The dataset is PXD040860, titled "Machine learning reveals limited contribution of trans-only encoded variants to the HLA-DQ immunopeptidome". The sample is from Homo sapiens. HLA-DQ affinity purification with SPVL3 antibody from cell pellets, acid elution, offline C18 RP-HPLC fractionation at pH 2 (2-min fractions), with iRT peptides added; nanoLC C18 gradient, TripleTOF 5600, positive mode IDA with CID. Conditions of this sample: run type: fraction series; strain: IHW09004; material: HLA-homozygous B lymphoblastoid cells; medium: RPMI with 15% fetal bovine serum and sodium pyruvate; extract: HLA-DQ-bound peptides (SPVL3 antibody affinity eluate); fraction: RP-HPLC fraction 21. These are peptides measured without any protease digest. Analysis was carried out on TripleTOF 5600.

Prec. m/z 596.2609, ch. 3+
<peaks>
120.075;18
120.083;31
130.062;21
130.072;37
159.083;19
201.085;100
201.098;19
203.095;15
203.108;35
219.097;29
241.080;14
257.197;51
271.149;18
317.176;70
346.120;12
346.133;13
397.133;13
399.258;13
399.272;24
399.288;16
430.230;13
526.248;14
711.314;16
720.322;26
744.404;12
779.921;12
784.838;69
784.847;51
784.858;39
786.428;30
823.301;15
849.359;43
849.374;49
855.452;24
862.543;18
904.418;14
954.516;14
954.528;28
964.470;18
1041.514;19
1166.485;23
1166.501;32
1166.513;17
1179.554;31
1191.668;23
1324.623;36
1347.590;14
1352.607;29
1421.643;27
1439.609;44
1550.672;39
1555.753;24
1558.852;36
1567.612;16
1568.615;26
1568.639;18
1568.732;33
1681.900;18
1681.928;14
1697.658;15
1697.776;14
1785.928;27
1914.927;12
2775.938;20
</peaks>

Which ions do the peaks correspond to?
y2-H2O (201.085) | y2 (219.097) | b9²⁺ (526.248) | b12-H2O²⁺ (711.314) | b12²⁺ (720.322) | b13²⁺ (784.838) | y7 (823.301) | b14²⁺ (849.359) | b8 (964.470) | b10 (1166.513) | b11 (1352.607) | b12 (1439.609) | b13-H2O (1550.672) | b13 (1568.639)

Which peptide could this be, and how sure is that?
KEDGKGYWSDWSEEA - 99%

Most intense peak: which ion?
You are looking at y2-H2O at m/z 201.085, which corresponds to the last 2 residues (EA), charge 1+ after loss of water.

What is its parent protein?
Interleukin-6 receptor subunit beta (IL6ST, P40189), residues 303 to 317.

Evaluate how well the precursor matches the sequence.
Against the calculated m/z of 596.2567, the error is +7.1 ppm.